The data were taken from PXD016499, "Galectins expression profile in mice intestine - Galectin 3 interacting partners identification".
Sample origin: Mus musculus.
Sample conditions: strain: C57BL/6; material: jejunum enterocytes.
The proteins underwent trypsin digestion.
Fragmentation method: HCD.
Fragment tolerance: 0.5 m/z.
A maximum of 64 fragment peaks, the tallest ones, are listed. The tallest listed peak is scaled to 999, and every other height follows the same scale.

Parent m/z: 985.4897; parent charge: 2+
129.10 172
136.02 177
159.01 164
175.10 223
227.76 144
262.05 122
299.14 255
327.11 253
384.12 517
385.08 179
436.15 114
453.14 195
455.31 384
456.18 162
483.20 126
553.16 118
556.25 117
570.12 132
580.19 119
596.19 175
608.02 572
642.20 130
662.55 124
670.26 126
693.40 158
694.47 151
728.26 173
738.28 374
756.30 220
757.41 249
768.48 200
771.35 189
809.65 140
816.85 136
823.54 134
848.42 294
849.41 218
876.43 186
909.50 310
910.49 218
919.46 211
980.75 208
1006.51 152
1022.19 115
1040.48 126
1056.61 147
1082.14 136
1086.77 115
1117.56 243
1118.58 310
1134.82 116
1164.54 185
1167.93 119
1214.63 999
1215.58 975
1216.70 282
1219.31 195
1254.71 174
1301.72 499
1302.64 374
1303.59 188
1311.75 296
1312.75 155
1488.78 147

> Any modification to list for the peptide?
No reportable modification.

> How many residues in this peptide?
Residue count: 17.

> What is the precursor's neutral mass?
1968.965 Da. Working: subtract the proton mass 1.00728 from the m/z, then multiply by 2.

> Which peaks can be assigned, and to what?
{"y7+": 848.42, "y8+ +A": 919.46, "y10+ +PT": 1117.56, "y11+ +P": 1214.63, "y11++": 608.02, "y12+ +S": 1301.72, "b2+ +YY": 327.11, "b3+ +G": 384.12, "b4+ +V": 483.20, "b6+ +WS": 756.30, "y1-H2O+": 129.10, "b6-H2O+": 738.28, "a2+": 299.14, "a6+": 728.26, "immonium W": 159.01, "b3+ 13C": 385.08, "y12+ 13C": 1302.64}

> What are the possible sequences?
YYGVWSPPTAPNDVYLK
Confidence: 0.99
Next best: nothing close

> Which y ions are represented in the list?
y7, y8, y10, y11 and y12.

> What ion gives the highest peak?
Assignment for m/z 1214.63: y11+, i.e. the last 11 residues (PPTAPNDVYLK), charge 1+.

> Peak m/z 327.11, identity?
m/z 327.11 is due to b2+, that is, the first 2 residues (YY), charge 1+.